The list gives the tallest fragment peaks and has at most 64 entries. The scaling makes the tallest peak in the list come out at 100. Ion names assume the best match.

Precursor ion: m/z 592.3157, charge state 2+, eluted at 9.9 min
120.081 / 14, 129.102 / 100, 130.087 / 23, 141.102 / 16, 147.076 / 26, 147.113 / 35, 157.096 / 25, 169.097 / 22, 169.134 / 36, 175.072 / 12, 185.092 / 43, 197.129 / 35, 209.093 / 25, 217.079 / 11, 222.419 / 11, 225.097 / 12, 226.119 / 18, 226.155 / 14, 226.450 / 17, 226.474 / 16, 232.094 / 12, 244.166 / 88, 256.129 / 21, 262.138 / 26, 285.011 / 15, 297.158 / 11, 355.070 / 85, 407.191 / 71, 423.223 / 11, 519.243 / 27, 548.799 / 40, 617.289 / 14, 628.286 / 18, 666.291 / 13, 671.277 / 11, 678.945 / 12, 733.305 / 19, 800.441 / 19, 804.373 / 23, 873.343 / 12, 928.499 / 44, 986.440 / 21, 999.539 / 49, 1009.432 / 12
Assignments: 129.10 [y1-H2O+], 130.09 [y1-NH3+], 147.11 [y1+], 157.10 [a2+], 185.09 [b2+], 226.12 [internal-PAG], 226.16 [y2-H2O+], 244.17 [y2+], 256.13 [b3+], 297.16 [internal-PAGA], 548.80 [y10++], 800.44 [y6+], 928.50 [y8+], 999.54 [y9+]
Hits:
  SPAGANQWKPK [99%]
Molecular formula: C53H82N16O15; Monoisotopic mass: 1182.6146 Da; Intensity explained: 45%; Bonds covered: 6 of 10; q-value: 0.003; Neutral mass: 1182.617 Da

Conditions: The sample: organism: Mycobacterium smegmatis; material: cell lysate immunoprecipitate; treatment: anti-FLAG pull-down; time: 12 h growth. Protein cleavage by trypsin. Instrument = orbitrap; fragmentation = HCD.